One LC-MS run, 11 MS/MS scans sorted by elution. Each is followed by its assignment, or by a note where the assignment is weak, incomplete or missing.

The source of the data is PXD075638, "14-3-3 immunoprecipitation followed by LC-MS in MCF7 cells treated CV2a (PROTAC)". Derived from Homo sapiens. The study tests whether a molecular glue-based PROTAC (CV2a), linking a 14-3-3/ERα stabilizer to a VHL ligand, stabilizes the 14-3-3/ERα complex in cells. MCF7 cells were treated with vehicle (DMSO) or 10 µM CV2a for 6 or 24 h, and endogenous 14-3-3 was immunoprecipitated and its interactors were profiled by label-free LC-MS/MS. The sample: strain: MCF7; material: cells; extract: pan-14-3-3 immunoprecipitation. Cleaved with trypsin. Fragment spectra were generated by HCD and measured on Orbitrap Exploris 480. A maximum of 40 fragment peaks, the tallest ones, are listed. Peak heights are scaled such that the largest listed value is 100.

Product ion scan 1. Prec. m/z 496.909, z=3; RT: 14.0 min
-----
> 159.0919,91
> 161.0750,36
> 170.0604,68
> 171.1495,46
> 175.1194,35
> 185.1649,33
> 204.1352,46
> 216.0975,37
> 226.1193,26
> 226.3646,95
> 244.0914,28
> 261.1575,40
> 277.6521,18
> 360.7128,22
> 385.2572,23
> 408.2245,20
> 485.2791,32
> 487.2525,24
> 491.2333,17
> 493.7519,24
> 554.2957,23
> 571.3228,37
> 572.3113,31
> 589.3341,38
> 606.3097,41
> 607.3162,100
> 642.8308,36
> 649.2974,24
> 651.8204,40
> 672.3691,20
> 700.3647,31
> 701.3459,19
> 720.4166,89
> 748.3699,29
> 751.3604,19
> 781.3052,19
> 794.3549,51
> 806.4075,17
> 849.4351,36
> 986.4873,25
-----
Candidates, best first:
* WTSQHSN[Deamidated]TQTLGK: 0.50
* WTSQHSNTQ[Deamidated]TLGK: 0.15
The peaks do not settle the modification site.
Assignments, taking the likeliest candidate: W immonium = 159.0919; y2 = 204.1352; prec-NH3+++ = 491.2333; y9++ = 493.7519; y12++ = 651.8204; y8 = 849.4351; y9 = 986.4873

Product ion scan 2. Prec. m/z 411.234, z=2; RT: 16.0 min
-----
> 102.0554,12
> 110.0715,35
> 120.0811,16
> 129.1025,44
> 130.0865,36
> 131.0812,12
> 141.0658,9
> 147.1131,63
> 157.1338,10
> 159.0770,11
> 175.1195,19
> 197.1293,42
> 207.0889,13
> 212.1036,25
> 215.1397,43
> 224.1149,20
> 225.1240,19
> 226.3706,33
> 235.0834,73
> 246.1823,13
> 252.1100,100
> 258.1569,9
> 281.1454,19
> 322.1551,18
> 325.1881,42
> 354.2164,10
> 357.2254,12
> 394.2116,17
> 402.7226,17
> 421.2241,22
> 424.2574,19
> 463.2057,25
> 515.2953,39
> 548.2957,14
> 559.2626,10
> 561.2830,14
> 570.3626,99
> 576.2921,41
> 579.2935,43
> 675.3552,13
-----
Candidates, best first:
* NHPNIVK: 0.98
Molecular formula: C36H60N12O10
Assignments: H immonium = 110.0715; y1-H2O = 129.1025; y1-NH3 = 130.0865; y1 = 147.1131; internal PN = 212.1036; a2 = 224.1149; b2-NH3 = 235.0834; y2 = 246.1823; b2 = 252.1100; internal PNI = 325.1881; y6++ = 354.2164; prec-NH3++ = 402.7226; internal PNIV = 424.2574; b4 = 463.2057; a5 = 548.2957; b5-NH3 = 559.2626; y5 = 570.3626; b5 = 576.2921; b6 = 675.3552

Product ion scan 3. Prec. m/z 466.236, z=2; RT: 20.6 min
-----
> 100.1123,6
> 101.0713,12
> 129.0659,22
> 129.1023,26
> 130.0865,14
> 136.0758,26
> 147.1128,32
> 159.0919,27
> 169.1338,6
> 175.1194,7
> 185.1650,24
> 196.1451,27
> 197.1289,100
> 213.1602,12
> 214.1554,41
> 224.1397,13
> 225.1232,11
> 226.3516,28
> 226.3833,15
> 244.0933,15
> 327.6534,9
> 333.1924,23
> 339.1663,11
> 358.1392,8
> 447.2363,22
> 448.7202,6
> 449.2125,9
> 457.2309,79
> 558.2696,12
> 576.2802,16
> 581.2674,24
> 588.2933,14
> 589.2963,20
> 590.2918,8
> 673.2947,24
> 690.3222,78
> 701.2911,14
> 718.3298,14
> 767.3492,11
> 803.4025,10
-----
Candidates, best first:
* QINENWK: 0.99
Molecular formula: C41H62N12O13
Assignments: a1 = 101.0713; y1-H2O = 129.1023; y1-NH3 = 130.0865; y1 = 147.1128; W immonium = 159.0919; a2 = 214.1554; b2-H2O = 224.1397; b2-NH3 = 225.1232; internal NE = 244.0933; y2 = 333.1924; b3-NH3 = 339.1663; internal NEN = 358.1392; y3 = 447.2363; prec-H2O++ = 457.2309; y4-H2O = 558.2696; y4 = 576.2802; b5-H2O = 581.2674; y5-NH3 = 673.2947; y5 = 690.3222; b6-H2O = 767.3492; y6 = 803.4025

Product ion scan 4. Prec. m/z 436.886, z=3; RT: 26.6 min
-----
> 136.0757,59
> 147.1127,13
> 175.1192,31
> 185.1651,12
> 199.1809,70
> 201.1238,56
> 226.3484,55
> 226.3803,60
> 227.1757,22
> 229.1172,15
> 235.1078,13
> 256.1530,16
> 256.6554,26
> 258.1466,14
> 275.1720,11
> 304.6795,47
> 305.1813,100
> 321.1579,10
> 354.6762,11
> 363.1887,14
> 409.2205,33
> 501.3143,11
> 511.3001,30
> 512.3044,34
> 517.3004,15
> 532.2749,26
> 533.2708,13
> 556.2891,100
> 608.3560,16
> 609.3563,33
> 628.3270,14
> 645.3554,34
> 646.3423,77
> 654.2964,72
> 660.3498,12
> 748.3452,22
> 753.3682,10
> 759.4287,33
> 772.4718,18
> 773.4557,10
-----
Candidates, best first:
* GNRPNDVFAYR: 0.80
Assignments: Y immonium = 136.0757; y1 = 175.1192; y2-NH3 = 321.1579; y3 = 409.2205; y4 = 556.2891; b6 = 654.2964; b7 = 753.3682

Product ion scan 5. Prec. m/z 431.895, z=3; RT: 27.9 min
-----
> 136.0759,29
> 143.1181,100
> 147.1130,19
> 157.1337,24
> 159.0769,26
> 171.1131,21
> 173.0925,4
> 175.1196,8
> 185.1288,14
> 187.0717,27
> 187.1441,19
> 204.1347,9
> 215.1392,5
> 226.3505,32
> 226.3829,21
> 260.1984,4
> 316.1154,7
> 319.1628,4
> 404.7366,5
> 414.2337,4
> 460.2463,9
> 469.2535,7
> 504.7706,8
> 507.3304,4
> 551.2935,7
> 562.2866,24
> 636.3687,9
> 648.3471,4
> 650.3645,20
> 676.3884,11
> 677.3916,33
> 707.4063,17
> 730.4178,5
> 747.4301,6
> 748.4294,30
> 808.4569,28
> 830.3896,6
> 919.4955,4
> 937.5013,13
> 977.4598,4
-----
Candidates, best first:
* AVDAETAEK[Methyl]AFK: 0.75
* AVDAETAEKAFK[Methyl]: 0.10
The peaks do not settle the modification site.
Assignments, taking the likeliest candidate: a2 = 143.1181; y1 = 147.1130; internal DA-CO = 159.0769; b2 = 171.1131; internal TA = 173.0925; internal DA = 187.0717; internal DAE = 316.1154; y7++ = 404.7366; internal AEK[Methyl]A = 414.2337; y8-H2O++ = 460.2463; y8++ = 469.2535; y9++ = 504.7706; y4 = 507.3304; y10++ = 562.2866; y5 = 636.3687; y6 = 707.4063; y7 = 808.4569; y8-H2O = 919.4955; y8 = 937.5013

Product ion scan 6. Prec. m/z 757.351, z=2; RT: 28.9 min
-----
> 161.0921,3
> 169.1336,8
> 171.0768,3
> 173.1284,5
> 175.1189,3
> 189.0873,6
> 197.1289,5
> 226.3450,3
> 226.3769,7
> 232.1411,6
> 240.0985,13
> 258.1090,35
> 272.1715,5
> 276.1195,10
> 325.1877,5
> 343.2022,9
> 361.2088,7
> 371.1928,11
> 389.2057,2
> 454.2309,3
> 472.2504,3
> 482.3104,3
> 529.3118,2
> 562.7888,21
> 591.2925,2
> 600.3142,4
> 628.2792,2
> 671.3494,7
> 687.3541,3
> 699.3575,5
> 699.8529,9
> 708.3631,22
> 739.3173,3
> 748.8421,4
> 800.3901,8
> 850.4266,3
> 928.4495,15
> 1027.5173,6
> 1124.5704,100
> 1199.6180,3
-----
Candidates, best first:
* RRS[Phospho]NTLDIMDGR: 0.40
* RRSNT[Phospho]LDIMDGR: 0.15
The peaks do not settle the modification site.
Assignments, taking the likeliest candidate: y1 = 175.1189; y2 = 232.1411; y5 = 591.2925; prec-H3PO4++ = 708.3631; prec-NH3++ = 748.8421

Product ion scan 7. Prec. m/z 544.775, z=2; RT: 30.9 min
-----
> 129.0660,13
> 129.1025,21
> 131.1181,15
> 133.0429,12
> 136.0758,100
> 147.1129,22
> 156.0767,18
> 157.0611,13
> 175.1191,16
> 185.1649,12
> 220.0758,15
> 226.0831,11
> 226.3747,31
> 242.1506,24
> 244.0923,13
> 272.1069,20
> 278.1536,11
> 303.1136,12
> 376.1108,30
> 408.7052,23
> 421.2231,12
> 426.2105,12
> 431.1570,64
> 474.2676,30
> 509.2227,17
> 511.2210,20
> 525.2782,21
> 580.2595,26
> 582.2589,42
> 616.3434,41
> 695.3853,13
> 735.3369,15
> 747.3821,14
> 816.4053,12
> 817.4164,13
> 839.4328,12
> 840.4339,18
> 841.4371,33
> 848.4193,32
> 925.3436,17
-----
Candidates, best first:
* ETYGIVAQAH: 0.75
Assignments: Y immonium = 136.0758; y1 = 156.0767; y4 = 426.2105; y5 = 525.2782; y7 = 695.3853; y8-NH3 = 841.4371

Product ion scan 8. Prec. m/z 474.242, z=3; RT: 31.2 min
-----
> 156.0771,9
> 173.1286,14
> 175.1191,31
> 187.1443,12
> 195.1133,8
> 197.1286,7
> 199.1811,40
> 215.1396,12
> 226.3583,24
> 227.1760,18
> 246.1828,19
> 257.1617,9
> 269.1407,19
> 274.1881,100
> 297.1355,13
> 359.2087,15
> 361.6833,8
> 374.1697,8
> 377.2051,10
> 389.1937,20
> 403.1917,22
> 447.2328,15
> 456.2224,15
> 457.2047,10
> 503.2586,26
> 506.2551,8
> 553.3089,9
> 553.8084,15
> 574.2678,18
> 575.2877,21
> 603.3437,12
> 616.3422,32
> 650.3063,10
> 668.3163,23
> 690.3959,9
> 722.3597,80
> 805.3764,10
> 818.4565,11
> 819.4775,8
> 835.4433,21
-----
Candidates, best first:
* QWLNS[Dehydrated]GHINDVR: 0.45
Assignments: y1 = 175.1191; y3++ = 195.1133; y2-NH3 = 257.1617; y2 = 274.1881; b2-H2O = 297.1355; y6++ = 377.2051; b7++ = 403.1917; y4 = 503.2586; b10++ = 574.2678; y5 = 616.3422; b6-H2O = 650.3063; b6 = 668.3163; b7 = 805.3764

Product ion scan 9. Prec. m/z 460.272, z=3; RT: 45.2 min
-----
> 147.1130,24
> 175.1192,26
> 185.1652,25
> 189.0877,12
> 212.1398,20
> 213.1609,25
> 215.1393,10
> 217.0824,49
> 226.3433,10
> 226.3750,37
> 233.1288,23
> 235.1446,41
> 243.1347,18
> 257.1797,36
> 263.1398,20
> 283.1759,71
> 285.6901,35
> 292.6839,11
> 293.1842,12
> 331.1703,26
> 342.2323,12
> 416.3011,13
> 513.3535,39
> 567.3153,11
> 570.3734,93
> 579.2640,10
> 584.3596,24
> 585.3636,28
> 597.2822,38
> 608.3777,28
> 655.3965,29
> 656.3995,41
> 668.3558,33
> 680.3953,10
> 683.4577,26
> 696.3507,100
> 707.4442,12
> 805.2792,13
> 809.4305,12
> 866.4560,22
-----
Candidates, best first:
* C[Pyro-carbamidomethyl]IRPSVLGPLKR: 0.70
Assignments: y1 = 175.1192; internal VL-CO = 185.1652; internal VL = 213.1609; y4++ = 257.1797; y5++ = 285.6901; y6++ = 342.2323; y3 = 416.3011; y4 = 513.3535; y5 = 570.3734; b5 = 597.2822; a6 = 668.3558; y6 = 683.4577; b6 = 696.3507; b7 = 809.4305; b8 = 866.4560

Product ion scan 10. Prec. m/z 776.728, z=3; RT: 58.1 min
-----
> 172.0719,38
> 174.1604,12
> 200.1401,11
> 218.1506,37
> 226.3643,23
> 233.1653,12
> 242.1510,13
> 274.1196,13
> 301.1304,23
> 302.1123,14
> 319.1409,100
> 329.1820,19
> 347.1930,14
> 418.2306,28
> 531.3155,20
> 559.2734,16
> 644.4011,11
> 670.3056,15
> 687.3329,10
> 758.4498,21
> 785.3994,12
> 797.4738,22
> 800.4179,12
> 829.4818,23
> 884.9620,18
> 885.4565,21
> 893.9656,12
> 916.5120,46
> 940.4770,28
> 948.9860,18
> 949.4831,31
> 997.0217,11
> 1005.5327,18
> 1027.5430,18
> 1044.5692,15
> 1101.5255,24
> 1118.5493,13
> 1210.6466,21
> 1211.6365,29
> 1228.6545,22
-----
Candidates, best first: unidentified

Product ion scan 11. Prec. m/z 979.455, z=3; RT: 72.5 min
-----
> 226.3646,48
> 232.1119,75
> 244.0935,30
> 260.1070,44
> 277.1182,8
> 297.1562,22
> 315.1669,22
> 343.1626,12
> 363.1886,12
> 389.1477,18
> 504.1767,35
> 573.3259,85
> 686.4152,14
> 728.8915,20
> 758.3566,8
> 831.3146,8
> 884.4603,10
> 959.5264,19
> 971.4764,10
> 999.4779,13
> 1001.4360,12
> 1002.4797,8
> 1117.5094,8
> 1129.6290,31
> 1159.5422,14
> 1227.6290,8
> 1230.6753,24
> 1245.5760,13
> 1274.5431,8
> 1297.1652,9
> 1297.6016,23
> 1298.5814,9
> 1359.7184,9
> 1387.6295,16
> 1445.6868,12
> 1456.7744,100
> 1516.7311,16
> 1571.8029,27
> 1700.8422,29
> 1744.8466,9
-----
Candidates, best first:
* ADGVFEEDSQIDIATVQDMLSSHHYK at M+1: 0.60
* ADGVFEEDSQ[Deamidated]IDIATVQDMLSSHHYK: 0.25
Deamidation and a 13C precursor both add about 1 Da.
Assignments, taking the likeliest candidate: b3 = 244.0935; a4 = 315.1669; b4 = 343.1626; y6 = 758.3566; y8 = 1002.4797; y9 = 1117.5094; y10 = 1245.5760; y12 = 1445.6868; y13 = 1516.7311; y15 = 1744.8466